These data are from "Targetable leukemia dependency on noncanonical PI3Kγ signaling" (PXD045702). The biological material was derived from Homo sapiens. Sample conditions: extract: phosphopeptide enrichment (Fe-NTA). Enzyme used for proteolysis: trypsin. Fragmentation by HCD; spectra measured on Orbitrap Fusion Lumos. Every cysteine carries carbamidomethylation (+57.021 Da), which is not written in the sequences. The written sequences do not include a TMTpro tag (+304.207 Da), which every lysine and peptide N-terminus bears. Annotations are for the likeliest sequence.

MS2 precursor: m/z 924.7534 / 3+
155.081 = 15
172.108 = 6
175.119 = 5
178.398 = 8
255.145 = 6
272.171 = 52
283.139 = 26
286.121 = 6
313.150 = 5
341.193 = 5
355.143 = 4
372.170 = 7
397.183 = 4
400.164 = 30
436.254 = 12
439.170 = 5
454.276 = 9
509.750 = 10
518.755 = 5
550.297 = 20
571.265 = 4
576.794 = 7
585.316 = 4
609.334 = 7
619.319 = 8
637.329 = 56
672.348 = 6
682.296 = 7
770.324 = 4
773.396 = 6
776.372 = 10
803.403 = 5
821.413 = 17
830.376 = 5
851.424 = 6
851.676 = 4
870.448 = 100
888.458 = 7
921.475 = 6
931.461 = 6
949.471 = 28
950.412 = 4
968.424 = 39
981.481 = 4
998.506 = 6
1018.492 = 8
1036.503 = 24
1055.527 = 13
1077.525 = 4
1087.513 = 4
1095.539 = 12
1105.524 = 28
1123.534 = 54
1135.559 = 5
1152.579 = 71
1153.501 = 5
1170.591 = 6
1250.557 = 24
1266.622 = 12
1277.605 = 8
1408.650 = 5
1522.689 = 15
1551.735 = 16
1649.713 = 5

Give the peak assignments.
ion	m/z
y1 +R	175.119
y2 +P	272.171
y3 +S[+79.9663]	439.170
y6 +SML	770.324
y8 +PT	968.424
y10 +GQ	1153.501
y11 +P	1250.557
y15	1649.713
b1 +M	436.254
b2 +N	550.297
b3 +S	637.329
b5 +PS	821.413
b6 +Q	949.471
b7 +S	1036.503
b8 +S	1123.534
b10 +PG	1277.605
b11 +M	1408.650
b12 +N	1522.689
y2-NH3	255.145
y3-H3PO4	341.193
y4-H3PO4	454.276
y5-H3PO4	585.316
y6-H3PO4	672.348
y7-H3PO4	773.396
y8-H3PO4	870.448
y8-H2O	950.412
y9-H3PO4	998.506
y10-H3PO4	1055.527
y11-H3PO4	1152.579
y11-H3PO4++	576.794
y12-H3PO4	1266.622
y15-H3PO4	1551.735
y15-H3PO4++	776.372
b3-H2O	619.319
b5-H2O	803.403
b6-H2O	931.461
b7-H2O	1018.492
b8-H2O	1105.524
a3	609.334
a6	921.475
a8	1095.539
int(PG)	155.081
int(PGQ)	283.139
int(PGM)	286.121
int(PSQ)	313.150
int(NPGQ)	397.183
int(PGMN)	400.164

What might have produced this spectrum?
MNSPSQSSPGMNPGQPTSMLS[+79.9663]PR (very high, 99%)

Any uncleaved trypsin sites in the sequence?
None.

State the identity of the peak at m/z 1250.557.
m/z 1250.557 corresponds to y11, i.e. the last 11 residues (PGQPTSMLSPR), charge 1+.

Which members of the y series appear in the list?
y1, y2, y3, y6, y8, y10, y11 and y15.